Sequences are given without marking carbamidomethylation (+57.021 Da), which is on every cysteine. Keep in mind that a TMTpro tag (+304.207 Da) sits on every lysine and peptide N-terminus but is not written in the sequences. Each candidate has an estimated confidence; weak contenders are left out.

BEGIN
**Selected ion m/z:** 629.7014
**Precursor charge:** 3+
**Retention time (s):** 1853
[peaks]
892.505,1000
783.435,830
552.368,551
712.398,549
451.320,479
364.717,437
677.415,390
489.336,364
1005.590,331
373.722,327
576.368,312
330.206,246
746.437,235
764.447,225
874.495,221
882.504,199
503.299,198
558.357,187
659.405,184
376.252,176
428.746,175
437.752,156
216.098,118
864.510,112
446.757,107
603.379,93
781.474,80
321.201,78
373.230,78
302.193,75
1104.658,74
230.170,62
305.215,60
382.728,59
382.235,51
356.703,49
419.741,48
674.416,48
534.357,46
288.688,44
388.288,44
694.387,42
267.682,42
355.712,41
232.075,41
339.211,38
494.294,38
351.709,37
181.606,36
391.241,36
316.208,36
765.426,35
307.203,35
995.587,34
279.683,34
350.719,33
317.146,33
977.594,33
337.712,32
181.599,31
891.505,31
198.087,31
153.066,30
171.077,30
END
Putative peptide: ALSTSQLVACTK (confidence 99%)
Calculated monoisotopic mass: 1886.0792 Da
Precursor error: +1.7 ppm
Share of listed intensity explained: 70%
From protein: Talin-1 (Tln1, P26039)
Species: Mus musculus
Peptide ends: one end was not made by the enzyme
Order not shown by the fragments: none
Peak identities: int SQ-H2O 198.087; int SQ 216.098; int AC 232.075; y2-H2O++ 267.682; cleaved tag 305.215; int TSQ 317.146; y3++ 356.703; b1+ 376.252; y1+ 451.320; b2+ 489.336; y2-H2O+ 534.357; y2+ 552.368; b3-H2O+ 558.357; b3+ 576.368; b4-H2O+ 659.405; b4+ 677.415; y3-H2O+ 694.387; y3+ 712.398; b5-H2O+ 746.437; b5+ 764.447; y4-H2O+ 765.426; y4+ 783.435; a6+ 864.510; b6-H2O+ 874.495; y5+ 882.504; b6+ 892.505; a7+ 977.594; y6+ 995.587; b7+ 1005.590; b8+ 1104.658

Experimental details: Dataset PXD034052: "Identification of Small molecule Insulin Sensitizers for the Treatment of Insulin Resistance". The sample under study is from Mus musculus. Recorded for this sample: multiplex: pooled TMTpro-16plex channels of mixed experimental conditions. enzyme=trypsin. The peptide ions were fragmented by HCD; the mass spectrometer was Orbitrap Eclipse.